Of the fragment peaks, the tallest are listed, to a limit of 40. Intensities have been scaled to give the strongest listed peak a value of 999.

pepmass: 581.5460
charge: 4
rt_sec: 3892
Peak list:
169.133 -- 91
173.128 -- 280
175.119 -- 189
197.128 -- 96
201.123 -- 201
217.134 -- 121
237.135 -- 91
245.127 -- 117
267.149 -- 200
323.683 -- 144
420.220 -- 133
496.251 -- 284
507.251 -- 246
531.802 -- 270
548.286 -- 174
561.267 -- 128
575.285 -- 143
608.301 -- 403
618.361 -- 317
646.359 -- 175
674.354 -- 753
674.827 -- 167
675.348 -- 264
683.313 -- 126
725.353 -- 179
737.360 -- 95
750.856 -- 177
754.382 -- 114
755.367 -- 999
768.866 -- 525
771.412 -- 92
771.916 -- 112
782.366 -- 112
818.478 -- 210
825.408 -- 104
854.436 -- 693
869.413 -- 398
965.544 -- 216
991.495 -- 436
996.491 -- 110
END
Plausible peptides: {"ISMKDVISTDELHVFTSGTSR": "confident, 99%"}
Mods: none
Calculated monoisotopic mass: 2322.1526 Da
Precursor mass error: +1.0 ppm
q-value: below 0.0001
Observed mass: 2322.155 Da
Residues whose order the peaks leave open: M3-D5, D10-L12, G18-S20
Explained peaks: 755.37 -> y7, 674.35 -> b6, 854.44 -> y8, 768.87 -> y14 2+, 991.50 -> y9, 608.30 -> y6, 496.25 -> y9 2+, 173.13 -> a2, 507.25 -> y5, 201.12 -> b2, 175.12 -> y1, 725.35 -> y13 2+, 646.36 -> a6, 674.83 -> y12 2+, 575.29 -> b5, 420.22 -> y4, 245.13 -> y2-NH3, 825.41 -> y15 2+, 737.36 -> y20 3+, 237.14 -> int(HV)

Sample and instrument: The sample was obtained from Maribacter sp. MAR_2009_72. The sample: strain: MAR_2009_72 (DSM 29384); material: cells; medium: HaHa_100V with 0.3 g/L casamino acids; treatment: galactose; dose: 2 g/L; time: harvest at OD600 0.25. The protein sample was treated with trypsin for digestion. Acquisition: HCD on Q Exactive HF.